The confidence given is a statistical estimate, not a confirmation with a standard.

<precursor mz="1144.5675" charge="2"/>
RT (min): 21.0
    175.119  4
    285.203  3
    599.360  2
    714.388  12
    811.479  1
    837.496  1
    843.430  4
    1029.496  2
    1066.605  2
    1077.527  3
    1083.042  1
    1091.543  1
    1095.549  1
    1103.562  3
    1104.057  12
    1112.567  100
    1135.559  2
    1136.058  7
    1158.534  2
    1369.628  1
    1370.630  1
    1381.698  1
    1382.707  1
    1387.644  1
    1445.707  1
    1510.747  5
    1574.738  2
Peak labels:
y1	175.119
y13	1445.707
y14	1574.738
b2	285.203
b5	599.360
b6	714.388
b7	843.430
b9	1029.496
b10	1158.534
b13	1387.644
y7-CH4SO	837.496
y10-CH4SO	1066.605
y13-CH4SO	1381.698
y14-CH4SO	1510.747
b13-H2O	1369.628
b13-NH3	1370.630
precursor-CH4SO 2+	1112.567
precursor-H2O 2+	1135.559
precursor-NH3 2+	1136.058
y13-CH4SO isotope	1382.707
Assignment: RKGKEDEGEEAASPM[Oxidation]LQIQR
Posterior probability: 0.90
Calculated monoisotopic mass: 2287.1227 Da
Precursor mass error: -1.0 ppm
Explained intensity: 87%
Cleavages seen: 8 of 19
Neutral mass: 2287.120 Da
Residues the ladder does not order: R1-K2, G3-E5, G8-E9, A11-S13, P14-Q19

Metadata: The sample was obtained from Homo sapiens. Sample conditions: clinical group: histologically normal; time: fetal; material: testis; extract: basic reversed-phase peptide fractionation; method: basic reversed-phase fractionation, LTQ Orbitrap Elite; fraction: 26. Enzyme used for proteolysis: trypsin. Fragmented using HCD.